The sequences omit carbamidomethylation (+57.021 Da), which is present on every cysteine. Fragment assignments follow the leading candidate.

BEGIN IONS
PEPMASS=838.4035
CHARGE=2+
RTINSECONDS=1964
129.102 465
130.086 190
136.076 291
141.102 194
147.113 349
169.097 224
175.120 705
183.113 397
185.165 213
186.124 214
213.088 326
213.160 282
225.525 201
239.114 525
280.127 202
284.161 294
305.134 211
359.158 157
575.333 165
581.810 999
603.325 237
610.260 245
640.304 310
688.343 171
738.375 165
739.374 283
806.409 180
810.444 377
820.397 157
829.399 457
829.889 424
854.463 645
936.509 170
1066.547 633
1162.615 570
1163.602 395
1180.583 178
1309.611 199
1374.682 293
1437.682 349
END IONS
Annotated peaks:
175.120: y1
239.114: b2
359.158: int(TQE)
610.260: b5
829.399: p-H2O++
829.889: p-NH3++
854.463: y7
1066.547: y9
1180.583: y10
1309.611: y11
1437.682: y12
Peptide: HTQENPDGWSVLHR, probability 90%
Monoisotopic mass: 1674.7863 Da
Precursor error: +3.7 ppm
Bonds covered: 6 of 13
From protein: TetR/AcrR family transcriptional regulator (OGH68_21095, A0ABY6I9N1)
Protein's organism: Streptomyces peucetius
Neutral mass: 1674.792 Da
Stretches of unproven order: H1-T2, P6-D7, G8-H13

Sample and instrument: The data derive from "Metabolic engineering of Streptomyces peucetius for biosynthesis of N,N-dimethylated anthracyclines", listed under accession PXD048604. In terms of species, the sample is from Streptomyces peucetius subsp. caesius. Digestion of the proteins employed trypsin. Precursors were fragmented using HCD; instrument: Q Exactive HF.